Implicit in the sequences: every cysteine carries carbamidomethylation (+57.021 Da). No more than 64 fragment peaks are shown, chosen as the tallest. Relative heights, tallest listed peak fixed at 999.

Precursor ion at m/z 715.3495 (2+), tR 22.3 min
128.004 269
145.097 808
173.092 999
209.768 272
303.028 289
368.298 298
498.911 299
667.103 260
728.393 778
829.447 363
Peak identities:
ion	m/z
y6+	728.393
y7+ +T	829.447
b2+ +TA	173.092
a2+	145.097
Proposed sequence: TAEANNTPENQIK
Chance of being right: 90%
PTMs: none
Monoisotopic mass: 1428.6845 Da
Explained intensity: 64%
Bond coverage: 3 of 12
From protein: Eukaryotic translation initiation factor 2 subunit alpha (KXV57_005333, A0A229W4Y3)
Observed mass: 1428.684 Da
Order not fixed by the main ion series: T1-A2, E3-N6, P8-K13

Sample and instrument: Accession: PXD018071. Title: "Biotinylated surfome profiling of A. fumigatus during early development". Material from Aspergillus fumigatus CEA10 was analysed. Recorded for this sample: strain: CEA10; extract: SDS buffer extract. Protease used: trypsin. These spectra were measured on Q Exactive HF.